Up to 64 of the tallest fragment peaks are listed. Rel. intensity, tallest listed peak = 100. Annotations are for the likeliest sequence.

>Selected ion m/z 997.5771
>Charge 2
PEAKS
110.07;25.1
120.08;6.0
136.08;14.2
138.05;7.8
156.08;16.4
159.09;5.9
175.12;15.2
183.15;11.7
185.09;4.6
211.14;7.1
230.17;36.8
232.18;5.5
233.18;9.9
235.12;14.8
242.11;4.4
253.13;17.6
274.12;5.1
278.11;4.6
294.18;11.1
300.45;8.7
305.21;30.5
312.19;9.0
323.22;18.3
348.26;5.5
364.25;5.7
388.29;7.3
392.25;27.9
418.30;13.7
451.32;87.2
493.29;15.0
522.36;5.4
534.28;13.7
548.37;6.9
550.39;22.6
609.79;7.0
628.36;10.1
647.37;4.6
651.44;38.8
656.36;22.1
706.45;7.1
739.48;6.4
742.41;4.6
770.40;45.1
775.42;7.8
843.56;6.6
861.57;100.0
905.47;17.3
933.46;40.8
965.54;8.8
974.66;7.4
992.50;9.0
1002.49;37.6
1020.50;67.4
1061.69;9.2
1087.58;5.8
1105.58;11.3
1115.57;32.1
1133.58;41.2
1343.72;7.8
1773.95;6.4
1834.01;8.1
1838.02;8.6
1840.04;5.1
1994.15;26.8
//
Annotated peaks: 451.32: y1+, 550.39: y2+, 651.44: y3+, 861.57: y5+, 974.66: y6+, 1061.69: y7+, 392.25: b1+, 493.29: b2+, 656.36: b3+, 770.40: b4+, 933.46: b5+, 1020.50: b6+, 1133.58: b7+, 1343.72: b9+, 843.56: y5-H2O+, 1002.49: b6-H2O+, 1115.57: b7-H2O+, 364.25: a1+, 628.36: a3+, 742.41: a4+, 905.47: a5+, 992.50: a6+, 1105.58: a7+, 1994.15: prec+, 183.15: internal LP-CO, 211.14: internal LP, 278.11: internal YN, 294.18: internal PIT-H2O, 312.19: internal PIT, 136.08: Imm-Y, 305.21: intact tag
Proposed sequence: [TMTpro]-STYNYSLPITVK[TMTpro] 0.99
Modified residues: a TMTpro tag on the N-terminus and a TMTpro tag on K12
Chemical formula: C80[13C]14H150N16[15N]4O26
Backbone bonds with an ion: 10 of 11
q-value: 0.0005
Taxon: Homo sapiens
Measured neutral mass: 1993.140 Da
Order not fixed by the main ion series: P8-I9

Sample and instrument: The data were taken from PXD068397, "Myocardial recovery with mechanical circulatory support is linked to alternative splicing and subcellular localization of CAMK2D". Sample source (organism): Homo sapiens. Heart tissue reduced/alkylated (TCEP, chloroacetamide), SP3 Lys-C/trypsin digestion, TiO2 then Fe-NTA phosphopeptide enrichment, TMTpro labelling, high-pH reversed-phase fractionation into 12 fractions, nanoLC C18 on Q Exactive HF-X, DDA top15 HCD. The proteins had been digested by trypsin. Note that the instrument was Q Exactive HF-X. Charge deconvolution was applied to those fragments whose charge was readable.